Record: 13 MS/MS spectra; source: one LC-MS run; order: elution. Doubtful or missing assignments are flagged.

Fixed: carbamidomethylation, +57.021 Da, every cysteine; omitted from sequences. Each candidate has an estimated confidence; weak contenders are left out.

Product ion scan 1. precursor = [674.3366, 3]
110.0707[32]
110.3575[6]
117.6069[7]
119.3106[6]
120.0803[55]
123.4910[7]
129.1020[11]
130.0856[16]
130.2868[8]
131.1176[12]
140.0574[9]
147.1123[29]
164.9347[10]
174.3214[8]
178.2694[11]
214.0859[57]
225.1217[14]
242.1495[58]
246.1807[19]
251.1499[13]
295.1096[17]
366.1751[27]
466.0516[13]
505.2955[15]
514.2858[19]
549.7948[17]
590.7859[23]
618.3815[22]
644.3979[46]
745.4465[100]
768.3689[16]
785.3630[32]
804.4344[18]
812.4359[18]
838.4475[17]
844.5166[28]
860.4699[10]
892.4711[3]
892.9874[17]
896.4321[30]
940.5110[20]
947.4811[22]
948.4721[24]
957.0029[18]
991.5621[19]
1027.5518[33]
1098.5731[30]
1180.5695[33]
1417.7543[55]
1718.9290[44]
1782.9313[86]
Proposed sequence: KIVCTIGPASESEEMIEK, 0.50
Peaks accounted for: 129.1020 = y1-H2O, 130.0856 = y1-NH3, 147.1123 = y1, 251.1499 = b4^2+, 514.2858 = b10^2+, 940.5110 = b9, 1027.5518 = b10

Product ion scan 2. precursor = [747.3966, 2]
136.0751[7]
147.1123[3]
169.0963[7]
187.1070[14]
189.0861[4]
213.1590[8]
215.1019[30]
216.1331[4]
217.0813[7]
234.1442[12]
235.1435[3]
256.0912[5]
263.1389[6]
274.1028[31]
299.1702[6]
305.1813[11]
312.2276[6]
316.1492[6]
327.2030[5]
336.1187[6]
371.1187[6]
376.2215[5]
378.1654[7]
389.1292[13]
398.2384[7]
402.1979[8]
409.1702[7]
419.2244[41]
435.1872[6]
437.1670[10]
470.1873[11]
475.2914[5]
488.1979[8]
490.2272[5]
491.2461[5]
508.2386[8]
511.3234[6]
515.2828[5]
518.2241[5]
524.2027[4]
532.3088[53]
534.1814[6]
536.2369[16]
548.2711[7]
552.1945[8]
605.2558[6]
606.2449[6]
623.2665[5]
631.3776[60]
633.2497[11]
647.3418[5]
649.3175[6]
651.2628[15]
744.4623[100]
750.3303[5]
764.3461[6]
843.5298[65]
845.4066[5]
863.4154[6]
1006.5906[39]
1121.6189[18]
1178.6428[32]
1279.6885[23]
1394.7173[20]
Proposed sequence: VDTGDYVIVINASK, 0.99
Peaks accounted for: 136.0751 = immonium Y, 147.1123 = y1, 187.1070 = a2, 189.0861 = internal DT-CO, 213.1590 = internal VI, 215.1019 = b2, 216.1331 = y2-H2O, 217.0813 = internal DT, 234.1442 = y2, 235.1435 = internal YV-CO, 256.0912 = internal DTG-H2O, 263.1389 = internal YV, 274.1028 = internal DTG, 299.1702 = internal INA, 305.1813 = y3, 312.2276 = internal VIV, 316.1492 = b3, 327.2030 = internal VIN, 336.1187 = internal GDY, 376.2215 = internal YVI, 378.1654 = internal DYV, 389.1292 = internal DTGD, 398.2384 = internal VINA, 402.1979 = y4-NH3, 419.2244 = y4, 435.1872 = internal GDYV, 437.1670 = internal TGDY, 470.1873 = b5-H2O, 475.2914 = internal YVIV, 488.1979 = b5, 491.2461 = internal DYVI, 515.2828 = y5-NH3, 532.3088 = y5, 623.2665 = a6, 631.3776 = y6, 633.2497 = b6-H2O, 651.2628 = b6, 744.4623 = y7, 750.3303 = b7, 843.5298 = y8, 845.4066 = b8-H2O, 863.4154 = b8, 1006.5906 = y9, 1121.6189 = y10, 1178.6428 = y11, 1279.6885 = y12, 1394.7173 = y13

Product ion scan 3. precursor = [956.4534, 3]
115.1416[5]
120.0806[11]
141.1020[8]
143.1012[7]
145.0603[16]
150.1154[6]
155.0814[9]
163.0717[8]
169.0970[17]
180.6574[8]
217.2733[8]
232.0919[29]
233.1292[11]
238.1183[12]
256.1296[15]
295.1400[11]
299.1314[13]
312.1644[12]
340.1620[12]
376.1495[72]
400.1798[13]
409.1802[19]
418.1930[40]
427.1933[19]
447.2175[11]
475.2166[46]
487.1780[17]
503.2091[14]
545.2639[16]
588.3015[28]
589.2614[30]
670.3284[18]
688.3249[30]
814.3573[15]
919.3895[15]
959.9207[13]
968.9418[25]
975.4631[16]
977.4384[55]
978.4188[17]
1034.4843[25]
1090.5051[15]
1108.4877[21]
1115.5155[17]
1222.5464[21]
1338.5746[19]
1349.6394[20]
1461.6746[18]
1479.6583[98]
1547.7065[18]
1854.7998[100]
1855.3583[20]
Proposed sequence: LGSTADASEFENKEPYDVLIVGGGPASGS, 0.90
Peaks accounted for: 120.0806 = immonium F, 141.1020 = internal PA-CO, 145.0603 = y2-H2O, 155.0814 = internal GP, 163.0717 = y2, 169.0970 = internal PA, 232.0919 = y3-H2O, 238.1183 = internal PAS-H2O, 256.1296 = internal PAS, 376.1495 = internal PYD, 400.1798 = y5-H2O, 418.1930 = y5, 475.2166 = y6, 545.2639 = b6, 588.3015 = internal PYDVL, 589.2614 = y8, 670.3284 = y9-H2O, 688.3249 = y9, 814.3573 = b9-H2O, 919.3895 = b17-NH3^2+, 968.9418 = b18-NH3^2+, 977.4384 = b18^2+, 1090.5051 = b20^2+, 1108.4877 = b11, 1461.6746 = b14-H2O, 1479.6583 = b14, 1854.7998 = b17

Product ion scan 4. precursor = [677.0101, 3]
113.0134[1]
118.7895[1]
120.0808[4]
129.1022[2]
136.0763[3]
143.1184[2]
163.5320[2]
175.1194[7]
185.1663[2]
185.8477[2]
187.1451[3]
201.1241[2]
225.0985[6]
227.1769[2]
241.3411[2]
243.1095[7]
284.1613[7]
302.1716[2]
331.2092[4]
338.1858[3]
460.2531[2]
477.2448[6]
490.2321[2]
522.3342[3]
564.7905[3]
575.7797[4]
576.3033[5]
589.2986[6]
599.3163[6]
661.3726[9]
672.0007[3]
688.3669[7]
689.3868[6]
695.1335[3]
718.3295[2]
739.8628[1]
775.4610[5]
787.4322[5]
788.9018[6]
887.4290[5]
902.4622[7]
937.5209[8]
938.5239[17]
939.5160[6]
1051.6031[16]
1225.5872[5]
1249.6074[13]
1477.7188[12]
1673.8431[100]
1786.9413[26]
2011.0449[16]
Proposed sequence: QNLPVLDVPEDVVEEGVR with a sodium ion in place of a proton (+21.982 Da); the site is not settled, 0.90
Peaks accounted for: 175.1194 = y1, 225.0985 = b2-H2O, 243.1095 = b2, 331.2092 = y3, 338.1858 = b3-H2O, 460.2531 = y4, 575.7797 = y10^2+, 589.2986 = y5, 688.3669 = y6, 787.4322 = y7, 788.9018 = y14^2+, 902.4622 = y8, 1225.5872 = b11-NH3, 1249.6074 = y11, 1477.7188 = y13, 1673.8431 = y15, 1786.9413 = y16

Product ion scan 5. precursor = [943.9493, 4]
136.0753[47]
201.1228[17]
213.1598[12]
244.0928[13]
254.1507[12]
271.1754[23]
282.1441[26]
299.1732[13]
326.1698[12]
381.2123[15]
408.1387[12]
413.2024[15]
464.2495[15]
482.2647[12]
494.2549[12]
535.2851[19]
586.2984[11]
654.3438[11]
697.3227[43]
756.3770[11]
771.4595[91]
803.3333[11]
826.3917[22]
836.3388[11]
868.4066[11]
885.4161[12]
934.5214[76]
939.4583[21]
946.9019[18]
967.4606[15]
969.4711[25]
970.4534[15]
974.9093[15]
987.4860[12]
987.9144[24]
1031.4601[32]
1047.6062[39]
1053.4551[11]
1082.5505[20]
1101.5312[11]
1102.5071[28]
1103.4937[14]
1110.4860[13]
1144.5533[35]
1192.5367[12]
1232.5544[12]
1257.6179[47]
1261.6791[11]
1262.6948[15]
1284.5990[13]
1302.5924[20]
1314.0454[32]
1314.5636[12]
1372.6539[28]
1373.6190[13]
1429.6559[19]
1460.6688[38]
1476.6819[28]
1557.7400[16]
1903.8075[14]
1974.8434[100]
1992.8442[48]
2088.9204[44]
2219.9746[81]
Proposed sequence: NEYHYEATW[+31.9898]LHEASAGTLNYEDVLYPVESVLK, 0.35
Peaks accounted for: 136.0753 = immonium Y, 213.1598 = internal VL, 244.0928 = b2, 326.1698 = internal PVE, 408.1387 = internal YED, 413.2024 = internal PVES, 771.4595 = y7, 803.3333 = b12^2+, 934.5214 = y8, 987.9144 = b17-H2O^2+, 1047.6062 = y9, 1053.4551 = b18^2+, 1110.4860 = b19^2+, 1314.0454 = b22^2+, 1974.8434 = b17-H2O, 1992.8442 = b17, 2088.9204 = b18-NH3, 2219.9746 = b19

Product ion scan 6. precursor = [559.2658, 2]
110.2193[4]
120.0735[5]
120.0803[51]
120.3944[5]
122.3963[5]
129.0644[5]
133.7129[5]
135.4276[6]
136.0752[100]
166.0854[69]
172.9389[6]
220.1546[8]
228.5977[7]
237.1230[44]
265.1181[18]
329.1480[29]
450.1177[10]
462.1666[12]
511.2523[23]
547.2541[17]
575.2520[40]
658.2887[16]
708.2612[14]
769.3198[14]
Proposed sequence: QVSEYIMTF, 0.30
Peaks accounted for: 120.0803 = immonium F, 136.0752 = immonium Y, 166.0854 = y1, 511.2523 = y4

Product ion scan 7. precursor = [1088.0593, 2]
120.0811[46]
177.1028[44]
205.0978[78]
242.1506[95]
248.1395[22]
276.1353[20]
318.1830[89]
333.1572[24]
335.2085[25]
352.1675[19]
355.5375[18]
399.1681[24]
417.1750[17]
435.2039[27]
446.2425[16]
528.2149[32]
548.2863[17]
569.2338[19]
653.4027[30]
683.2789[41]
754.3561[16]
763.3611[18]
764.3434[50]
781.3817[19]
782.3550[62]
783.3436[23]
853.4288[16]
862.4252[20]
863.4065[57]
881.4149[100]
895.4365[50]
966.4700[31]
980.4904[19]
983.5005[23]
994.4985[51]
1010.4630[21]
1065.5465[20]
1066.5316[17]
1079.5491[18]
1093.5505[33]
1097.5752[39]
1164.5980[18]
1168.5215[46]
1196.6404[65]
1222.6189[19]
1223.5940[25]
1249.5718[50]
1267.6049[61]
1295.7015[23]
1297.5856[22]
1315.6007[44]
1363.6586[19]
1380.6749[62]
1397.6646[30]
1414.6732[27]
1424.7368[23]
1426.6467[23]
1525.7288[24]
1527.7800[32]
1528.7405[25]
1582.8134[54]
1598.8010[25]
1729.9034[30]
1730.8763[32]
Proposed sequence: GFIQFGTEVVNSQDHTVIAL, 0.99
Peaks accounted for: 120.0811 = immonium F, 177.1028 = a2, 205.0978 = b2, 318.1830 = b3, 333.1572 = internal QFG, 446.2425 = b4, 653.4027 = y6, 862.4252 = b8-H2O, 863.4065 = b8-NH3, 1079.5491 = precursor-NH3^2+, 1097.5752 = y10, 1196.6404 = y11, 1295.7015 = y12, 1424.7368 = y13, 1582.8134 = y15, 1729.9034 = y16

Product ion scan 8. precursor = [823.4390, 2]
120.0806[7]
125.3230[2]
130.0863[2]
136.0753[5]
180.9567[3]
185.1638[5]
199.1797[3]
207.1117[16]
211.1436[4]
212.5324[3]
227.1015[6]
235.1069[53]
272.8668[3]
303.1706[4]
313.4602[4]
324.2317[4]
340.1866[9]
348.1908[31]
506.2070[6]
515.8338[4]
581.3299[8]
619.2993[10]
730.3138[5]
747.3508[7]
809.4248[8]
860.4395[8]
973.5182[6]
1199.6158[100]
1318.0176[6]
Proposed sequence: SFLVPEILQIDEDK, 0.99
Peaks accounted for: 120.0806 = immonium F, 130.0863 = y1-NH3, 207.1117 = a2, 227.1015 = internal PE, 235.1069 = b2, 340.1866 = internal PEI, 348.1908 = b3, 506.2070 = y4, 581.3299 = internal PEILQ, 619.2993 = y5, 747.3508 = y6, 860.4395 = y7, 973.5182 = y8, 1199.6158 = y10

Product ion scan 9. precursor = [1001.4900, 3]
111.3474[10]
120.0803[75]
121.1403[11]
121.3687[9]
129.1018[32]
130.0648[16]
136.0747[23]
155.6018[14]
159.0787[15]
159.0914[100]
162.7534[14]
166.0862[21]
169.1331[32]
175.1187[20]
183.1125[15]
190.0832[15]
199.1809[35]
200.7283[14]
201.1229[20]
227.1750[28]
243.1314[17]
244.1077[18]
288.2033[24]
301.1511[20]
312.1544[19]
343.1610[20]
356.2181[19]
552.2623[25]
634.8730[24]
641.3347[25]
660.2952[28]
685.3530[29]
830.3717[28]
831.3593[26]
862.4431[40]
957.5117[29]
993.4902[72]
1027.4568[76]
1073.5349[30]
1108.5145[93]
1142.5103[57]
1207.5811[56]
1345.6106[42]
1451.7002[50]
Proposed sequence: LLEVSNNTAM[+15.9949]LTTFNEVDMTNVMELR via the M+1 peak, 0.85
Peaks accounted for: 120.0803 = immonium F, 175.1187 = y1, 199.1809 = a2, 227.1750 = b2, 288.2033 = y2, 301.1511 = internal VSN, 343.1610 = internal NEV, 356.2181 = b3, 660.2952 = y11-NH3^2+, 862.4431 = y7, 993.4902 = y8, 1108.5145 = y9, 1207.5811 = y10

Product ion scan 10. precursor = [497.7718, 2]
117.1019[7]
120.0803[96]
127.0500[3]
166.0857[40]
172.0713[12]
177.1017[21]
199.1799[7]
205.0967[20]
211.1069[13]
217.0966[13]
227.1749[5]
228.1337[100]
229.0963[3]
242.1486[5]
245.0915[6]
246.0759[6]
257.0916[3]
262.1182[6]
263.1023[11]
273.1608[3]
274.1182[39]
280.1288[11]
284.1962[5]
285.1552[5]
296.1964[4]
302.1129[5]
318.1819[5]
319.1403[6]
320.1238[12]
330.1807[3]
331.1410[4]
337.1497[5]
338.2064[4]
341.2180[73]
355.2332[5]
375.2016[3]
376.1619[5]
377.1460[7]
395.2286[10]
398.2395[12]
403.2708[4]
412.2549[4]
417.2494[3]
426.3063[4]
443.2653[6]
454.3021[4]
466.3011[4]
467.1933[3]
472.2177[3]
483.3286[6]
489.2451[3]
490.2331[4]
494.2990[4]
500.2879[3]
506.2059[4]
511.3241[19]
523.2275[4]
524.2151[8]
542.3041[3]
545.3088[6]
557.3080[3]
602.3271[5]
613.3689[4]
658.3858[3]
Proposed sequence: VQLIGFGNF, 0.99
Peaks accounted for: 120.0803 = immonium F, 166.0857 = y1, 172.0713 = internal GN, 177.1017 = internal GF-CO, 199.1799 = internal LI-CO, 205.0967 = internal GF, 211.1069 = b2-NH3, 227.1749 = internal LI, 228.1337 = b2, 242.1486 = internal QL, 262.1182 = y2-H2O, 263.1023 = y2-NH3, 280.1288 = y2, 284.1962 = internal LIG, 318.1819 = internal IGF, 319.1403 = y3-H2O, 320.1238 = y3-NH3, 337.1497 = y3, 341.2180 = b3, 355.2332 = internal QLI, 375.2016 = internal IGFG, 376.1619 = internal GFGN, 412.2549 = internal QLIG, 426.3063 = a4, 454.3021 = b4, 467.1933 = y4-NH3, 483.3286 = a5, 494.2990 = b5-NH3, 511.3241 = b5, 524.2151 = y5-NH3, 658.3858 = b6

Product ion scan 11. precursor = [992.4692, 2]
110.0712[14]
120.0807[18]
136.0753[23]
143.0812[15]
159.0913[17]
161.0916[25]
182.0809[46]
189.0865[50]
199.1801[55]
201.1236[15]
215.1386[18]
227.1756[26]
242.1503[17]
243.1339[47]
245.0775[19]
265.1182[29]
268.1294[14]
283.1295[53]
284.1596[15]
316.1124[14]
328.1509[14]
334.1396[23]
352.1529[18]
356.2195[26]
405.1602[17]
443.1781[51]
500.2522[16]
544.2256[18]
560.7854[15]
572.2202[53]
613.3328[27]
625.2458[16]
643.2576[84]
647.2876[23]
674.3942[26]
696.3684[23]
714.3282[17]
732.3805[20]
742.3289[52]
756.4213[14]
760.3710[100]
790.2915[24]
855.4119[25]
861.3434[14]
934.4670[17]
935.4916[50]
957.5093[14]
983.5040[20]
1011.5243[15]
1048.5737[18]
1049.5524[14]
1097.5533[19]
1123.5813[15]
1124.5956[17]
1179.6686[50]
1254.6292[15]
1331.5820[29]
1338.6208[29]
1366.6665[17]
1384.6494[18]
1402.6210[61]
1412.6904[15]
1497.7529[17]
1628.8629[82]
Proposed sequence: LELWAM[+15.9949]PTEDEAVISTY, 0.99
Peaks accounted for: 136.0753 = immonium Y, 159.0913 = immonium W, 182.0809 = y1, 215.1386 = a2, 243.1339 = b2, 265.1182 = y2-H2O, 283.1295 = y2, 316.1124 = internal DEA, 328.1509 = internal PTE, 352.1529 = y3-H2O, 356.2195 = b3, 405.1602 = internal WAM[+15.9949], 443.1781 = internal PTED, 500.2522 = internal ELWA, 572.2202 = internal PTEDE, 613.3328 = b5, 643.2576 = internal PTEDEA, 696.3684 = b6-CH4SO, 732.3805 = a6, 760.3710 = b6, 1331.5820 = b11, 1338.6208 = b12-CH4SO, 1402.6210 = b12

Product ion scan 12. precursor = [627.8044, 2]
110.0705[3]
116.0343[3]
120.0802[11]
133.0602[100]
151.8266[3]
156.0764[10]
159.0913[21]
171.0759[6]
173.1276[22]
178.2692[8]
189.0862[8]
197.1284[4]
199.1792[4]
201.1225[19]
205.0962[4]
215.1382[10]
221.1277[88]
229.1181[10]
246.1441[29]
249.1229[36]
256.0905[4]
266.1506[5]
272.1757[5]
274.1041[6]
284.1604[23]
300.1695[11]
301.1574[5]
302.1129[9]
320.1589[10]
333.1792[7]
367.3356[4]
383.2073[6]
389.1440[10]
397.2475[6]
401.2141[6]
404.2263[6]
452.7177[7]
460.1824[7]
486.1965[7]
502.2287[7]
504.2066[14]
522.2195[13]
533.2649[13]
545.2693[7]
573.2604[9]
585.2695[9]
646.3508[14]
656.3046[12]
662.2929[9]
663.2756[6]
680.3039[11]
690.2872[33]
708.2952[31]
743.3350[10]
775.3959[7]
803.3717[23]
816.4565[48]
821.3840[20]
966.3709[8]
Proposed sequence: TFASDWLTSLN, 0.99
Peaks accounted for: 116.0343 = y1-NH3, 120.0802 = immonium F, 133.0602 = y1, 159.0913 = immonium W, 171.0759 = internal TS-H2O, 173.1276 = internal SL-CO, 189.0862 = internal TS, 197.1284 = internal LT-H2O, 201.1225 = internal SL, 215.1382 = internal LT, 221.1277 = a2, 229.1181 = y2-NH3, 246.1441 = y2, 249.1229 = b2, 256.0905 = internal ASD-H2O, 272.1757 = internal WL-CO, 274.1041 = internal ASD, 300.1695 = internal WL, 302.1129 = internal DW, 320.1589 = b3, 333.1792 = y3, 383.2073 = internal WLT-H2O, 389.1440 = internal SDW, 401.2141 = internal WLT, 460.1824 = internal ASDW, 502.2287 = internal SDWL, 504.2066 = b5-H2O, 522.2195 = b5, 680.3039 = a6, 690.2872 = b6-H2O, 708.2952 = b6, 803.3717 = b7-H2O, 821.3840 = b7

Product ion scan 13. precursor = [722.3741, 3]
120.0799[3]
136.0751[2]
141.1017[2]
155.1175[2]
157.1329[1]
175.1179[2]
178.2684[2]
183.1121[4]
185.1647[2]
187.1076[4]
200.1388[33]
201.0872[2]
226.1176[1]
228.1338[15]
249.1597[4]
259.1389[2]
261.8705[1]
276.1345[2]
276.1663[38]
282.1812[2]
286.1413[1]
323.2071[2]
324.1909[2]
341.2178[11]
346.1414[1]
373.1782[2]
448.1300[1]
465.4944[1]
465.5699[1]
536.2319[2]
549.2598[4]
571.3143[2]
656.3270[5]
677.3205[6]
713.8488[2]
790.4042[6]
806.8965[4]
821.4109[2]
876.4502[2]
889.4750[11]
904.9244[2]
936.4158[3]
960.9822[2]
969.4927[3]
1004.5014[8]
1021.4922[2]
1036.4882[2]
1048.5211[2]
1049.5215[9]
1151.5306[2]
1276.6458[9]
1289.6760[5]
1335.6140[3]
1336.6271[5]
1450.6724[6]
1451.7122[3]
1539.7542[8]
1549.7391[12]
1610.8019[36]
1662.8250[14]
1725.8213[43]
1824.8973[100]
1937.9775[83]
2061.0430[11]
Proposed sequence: NLIVDALDATLDVLQTGDTR with a sodium ion in place of a proton (+21.982 Da); the site is not settled, 0.90
Peaks accounted for: 175.1179 = y1, 200.1388 = a2, 228.1338 = b2, 259.1389 = y2-NH3, 276.1663 = y2, 286.1413 = internal VDA, 323.2071 = b3-H2O, 324.1909 = b3-NH3, 341.2178 = b3, 373.1782 = y3-H2O, 549.2598 = y5, 677.3205 = y6, 713.8488 = y13^2+, 790.4042 = y7, 876.4502 = b8, 889.4750 = y8, 960.9822 = y18-NH3^2+, 969.4927 = y18^2+, 1004.5014 = y9, 1048.5211 = b10, 1276.6458 = b12, 1289.6760 = y12, 1539.7542 = y14, 1610.8019 = y15, 1725.8213 = y16, 1824.8973 = y17, 1937.9775 = y18

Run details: In terms of species, the sample is from Staphylococcus aureus. For digestion, trypsin was used. Mass spectrometer used: Orbitrap Fusion Lumos.